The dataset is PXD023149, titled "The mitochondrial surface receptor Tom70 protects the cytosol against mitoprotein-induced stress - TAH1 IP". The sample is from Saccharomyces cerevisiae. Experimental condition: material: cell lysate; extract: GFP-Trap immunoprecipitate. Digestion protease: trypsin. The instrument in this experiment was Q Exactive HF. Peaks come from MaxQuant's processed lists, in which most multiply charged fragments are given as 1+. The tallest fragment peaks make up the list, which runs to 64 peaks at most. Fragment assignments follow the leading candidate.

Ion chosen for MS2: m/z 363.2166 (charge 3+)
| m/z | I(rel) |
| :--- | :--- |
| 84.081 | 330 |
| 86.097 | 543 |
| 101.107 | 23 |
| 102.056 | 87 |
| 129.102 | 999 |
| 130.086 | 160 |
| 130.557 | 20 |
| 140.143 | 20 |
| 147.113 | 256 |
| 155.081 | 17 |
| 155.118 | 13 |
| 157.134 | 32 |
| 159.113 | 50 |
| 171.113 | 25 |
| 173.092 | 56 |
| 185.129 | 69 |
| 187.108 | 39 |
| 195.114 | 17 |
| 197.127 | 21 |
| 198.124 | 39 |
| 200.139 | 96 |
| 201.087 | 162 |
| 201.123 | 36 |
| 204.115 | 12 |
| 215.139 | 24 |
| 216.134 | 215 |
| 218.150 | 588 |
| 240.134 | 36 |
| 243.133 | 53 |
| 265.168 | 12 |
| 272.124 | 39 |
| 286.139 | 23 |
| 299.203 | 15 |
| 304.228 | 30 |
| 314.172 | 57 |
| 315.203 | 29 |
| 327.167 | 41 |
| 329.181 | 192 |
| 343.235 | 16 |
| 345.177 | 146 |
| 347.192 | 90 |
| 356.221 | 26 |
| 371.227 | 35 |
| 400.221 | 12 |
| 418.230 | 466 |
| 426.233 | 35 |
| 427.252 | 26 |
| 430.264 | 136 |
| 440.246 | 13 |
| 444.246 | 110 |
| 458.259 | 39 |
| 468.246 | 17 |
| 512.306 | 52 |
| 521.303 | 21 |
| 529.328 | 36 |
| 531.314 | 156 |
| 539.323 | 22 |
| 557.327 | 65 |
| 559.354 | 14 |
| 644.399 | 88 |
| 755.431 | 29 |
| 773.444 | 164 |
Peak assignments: 147.113 y1, 218.150 y2, 347.192 y3, 418.230 y4, 531.314 y5, 644.399 y6, 773.444 y7, 187.108 b2, 315.203 b3, 444.246 b4, 557.327 b5, 371.227 b7++, 129.102 y1-H2O, 130.086 y1-NH3, 200.139 y2-H2O, 201.123 y2-NH3, 329.181 y3-H2O, 400.221 y4-H2O, 755.431 y7-H2O, 426.233 b4-H2O, 539.323 b5-H2O, 159.113 a2, 157.134 internal LA-CO, 173.092 internal AE-CO, 185.129 internal LA, 198.124 internal SK-H2O, 201.087 internal AE, 215.139 internal EI-CO, 216.134 internal SK, 243.133 internal EI, 272.124 internal AEA, 314.172 internal LAE, 327.167 internal SKE-H2O, 345.177 internal SKE, 356.221 internal EIL, 458.259 internal SKEI, 84.081 Imm-K-NH3, 86.097 Imm-L/I, 101.107 Imm-K, 102.056 Imm-E
Top candidate: VSKEILAEAK
Est. probability: 0.99
Share of listed intensity explained: 91% | Backbone bonds with an ion: 8 of 9 | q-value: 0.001 | Protein: Immunoglobulin G-binding protein A (spa, P38507) | Protein positions: 309-318 | Taxon: Staphylococcus aureus | Measured neutral mass: 1086.628 Da